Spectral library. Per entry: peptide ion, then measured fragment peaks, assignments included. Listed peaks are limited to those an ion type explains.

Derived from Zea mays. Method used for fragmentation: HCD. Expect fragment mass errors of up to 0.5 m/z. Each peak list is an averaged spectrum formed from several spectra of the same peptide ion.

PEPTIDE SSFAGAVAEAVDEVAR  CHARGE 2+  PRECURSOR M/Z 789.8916
```text
[147.12, 5] a2
[175.13, 12] b2 or y1
[246.17, 6] y2
[304.16, 23] b3-H2O
[322.24, 9] b3
[345.25, 11] y3
[375.28, 5] b4-H2O
[432.30, 9] b5-H2O
[474.36, 21] y4
[475.38, 7] y4 isotope
[503.36, 19] b6-H2O
[504.41, 6] b6-H2O isotope
[521.30, 10] b6
[589.41, 12] y5
[592.36, 6] a7
[602.42, 8] b7-H2O
[620.34, 5] b7
[688.45, 13] y6
[759.49, 36] y7
[760.45, 21] y7 isotope
[870.54, 6] y8-H2O
[871.53, 9] y8-NH3
[888.53, 37] y8
[889.55, 15] y8 isotope
[959.56, 100] y9
[960.51, 32] y9 isotope
[1058.64, 56] y10
[1059.67, 21] y10 isotope
[1077.55, 5] a12
[1129.66, 20] y11
[1130.68, 6] y11 isotope
[1186.67, 49] y12
[1187.64, 21] y12 isotope
[1257.69, 16] y13
[1258.76, 7] y13 isotope
```
Assignment confidence: firm

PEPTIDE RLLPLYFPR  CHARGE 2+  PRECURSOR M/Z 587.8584
```text
[129.18, 25] a1
[135.97, 100] imm. Y
[157.12, 26] y1-H2O
[175.17, 38] y1
[242.29, 7] a2
[253.22, 13] b2-NH3
[270.28, 8] b2
[272.20, 18] y2
[355.33, 9] a3
[366.29, 7] b3-NH3
[383.37, 12] b3
[401.22, 10] y3-H2O
[402.33, 14] y3-NH3
[565.56, 11] a5
[578.85, 14] parent-H2O++
[582.45, 12] y4
[593.54, 29] b5
[695.48, 8] y5
[728.58, 16] a6
[739.46, 9] b6-NH3
[756.58, 41] b6
[757.59, 14] b6 isotope
[792.56, 53] y6
[793.56, 18] y6 isotope
[875.63, 38] a7
[886.58, 10] b7-NH3
[903.57, 64] b7
[904.58, 14] b7 isotope
[905.66, 27] y7
[906.59, 9] y7 isotope
[1000.67, 7] b8
[1018.70, 44] y8
[1019.66, 20] y8 isotope
```
Assignment confidence: firm